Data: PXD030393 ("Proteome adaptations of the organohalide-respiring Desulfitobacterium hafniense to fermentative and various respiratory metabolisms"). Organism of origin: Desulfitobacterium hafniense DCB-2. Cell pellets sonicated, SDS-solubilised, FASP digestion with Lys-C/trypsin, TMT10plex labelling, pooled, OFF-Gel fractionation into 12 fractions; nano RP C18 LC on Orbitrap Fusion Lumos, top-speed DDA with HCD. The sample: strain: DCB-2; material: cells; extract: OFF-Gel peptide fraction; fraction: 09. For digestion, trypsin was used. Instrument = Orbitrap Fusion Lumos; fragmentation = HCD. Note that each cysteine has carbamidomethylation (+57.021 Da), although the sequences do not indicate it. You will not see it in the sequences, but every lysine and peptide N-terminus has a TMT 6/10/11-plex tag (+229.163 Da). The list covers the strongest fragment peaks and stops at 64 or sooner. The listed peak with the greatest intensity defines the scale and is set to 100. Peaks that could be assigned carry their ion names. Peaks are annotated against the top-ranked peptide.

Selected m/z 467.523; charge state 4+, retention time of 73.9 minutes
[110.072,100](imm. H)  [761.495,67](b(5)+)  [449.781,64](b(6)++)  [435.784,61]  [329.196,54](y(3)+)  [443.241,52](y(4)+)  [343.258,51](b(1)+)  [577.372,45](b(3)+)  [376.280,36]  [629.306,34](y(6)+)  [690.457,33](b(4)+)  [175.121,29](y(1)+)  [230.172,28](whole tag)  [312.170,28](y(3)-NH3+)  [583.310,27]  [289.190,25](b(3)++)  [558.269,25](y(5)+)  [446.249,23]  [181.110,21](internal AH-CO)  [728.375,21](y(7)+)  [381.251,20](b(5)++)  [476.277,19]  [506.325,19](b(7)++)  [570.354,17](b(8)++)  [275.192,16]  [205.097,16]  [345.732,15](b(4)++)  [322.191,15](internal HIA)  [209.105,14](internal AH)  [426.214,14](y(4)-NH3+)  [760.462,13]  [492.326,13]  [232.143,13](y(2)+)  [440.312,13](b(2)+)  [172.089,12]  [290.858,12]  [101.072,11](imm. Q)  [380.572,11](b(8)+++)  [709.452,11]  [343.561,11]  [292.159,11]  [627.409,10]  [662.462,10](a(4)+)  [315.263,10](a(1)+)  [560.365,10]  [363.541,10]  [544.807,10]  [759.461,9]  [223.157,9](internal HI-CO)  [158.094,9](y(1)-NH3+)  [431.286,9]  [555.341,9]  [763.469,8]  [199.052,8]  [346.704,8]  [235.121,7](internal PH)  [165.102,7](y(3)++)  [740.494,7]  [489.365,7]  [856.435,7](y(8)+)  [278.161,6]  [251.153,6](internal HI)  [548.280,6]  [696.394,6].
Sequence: LPHIAHIQVADNPGR
Confidence: very strong
Modifications: only the fixed ones
Chemical formula: C80[13C]4H136N25[15N]O22
Calculated monoisotopic mass: 1866.0427 Da
Matched intensity: 69%
Cleavages seen: 14 of 14
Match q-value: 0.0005
Order not fixed by the main ion series: none